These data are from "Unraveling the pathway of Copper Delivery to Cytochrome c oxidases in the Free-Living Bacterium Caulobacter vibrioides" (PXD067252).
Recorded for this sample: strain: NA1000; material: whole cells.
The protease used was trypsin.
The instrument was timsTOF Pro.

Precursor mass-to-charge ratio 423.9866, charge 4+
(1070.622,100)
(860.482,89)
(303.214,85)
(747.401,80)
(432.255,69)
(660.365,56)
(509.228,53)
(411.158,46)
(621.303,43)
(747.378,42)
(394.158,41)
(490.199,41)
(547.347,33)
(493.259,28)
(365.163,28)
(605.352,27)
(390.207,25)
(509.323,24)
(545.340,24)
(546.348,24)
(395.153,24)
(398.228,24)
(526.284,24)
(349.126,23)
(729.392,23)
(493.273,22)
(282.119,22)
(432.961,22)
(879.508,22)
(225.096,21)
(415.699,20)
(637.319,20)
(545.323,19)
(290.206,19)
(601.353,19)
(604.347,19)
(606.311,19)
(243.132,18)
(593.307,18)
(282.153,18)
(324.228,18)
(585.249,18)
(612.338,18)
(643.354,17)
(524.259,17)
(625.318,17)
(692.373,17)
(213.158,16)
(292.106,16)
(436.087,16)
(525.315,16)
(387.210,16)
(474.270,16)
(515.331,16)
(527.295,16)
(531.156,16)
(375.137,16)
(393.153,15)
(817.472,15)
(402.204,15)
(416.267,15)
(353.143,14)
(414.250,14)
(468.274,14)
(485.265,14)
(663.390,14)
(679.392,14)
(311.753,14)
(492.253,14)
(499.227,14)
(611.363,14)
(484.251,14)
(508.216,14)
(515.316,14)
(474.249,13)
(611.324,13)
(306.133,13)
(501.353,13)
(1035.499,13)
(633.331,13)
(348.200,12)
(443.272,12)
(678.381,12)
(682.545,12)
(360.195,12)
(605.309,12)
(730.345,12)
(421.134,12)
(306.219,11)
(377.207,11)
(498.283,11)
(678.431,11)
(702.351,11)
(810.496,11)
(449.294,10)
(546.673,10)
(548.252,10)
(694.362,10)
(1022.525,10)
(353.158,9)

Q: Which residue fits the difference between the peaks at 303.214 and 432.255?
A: Subtraction gives 129.041, which matches the residue mass of glutamate (E) (129.043).

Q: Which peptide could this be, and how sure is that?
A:
1. LVTGDHPLLSDLEKR, probability 0.99

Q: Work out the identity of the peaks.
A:
ion	m/z
b2	213.16
y2	303.21
internal PLL	324.23
internal HPL	348.20
y3-H2O	414.25
y3	432.26
internal PLLSD	526.28
y14+++	527.30
y4	545.34
y10++	604.35
b6-H2O	605.31
y5	660.37
b7-H2O	702.35
y6-H2O	729.39
y6	747.40
y7	860.48
y9	1070.62

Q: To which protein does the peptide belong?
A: Putative 8-amino-7-oxononanoate synthase (bioF, B8GVE2), residues 79 to 93.

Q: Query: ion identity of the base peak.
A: m/z 1070.622 is identified as y9, representing the last 9 residues (PLLSDLEKR), charge 1+.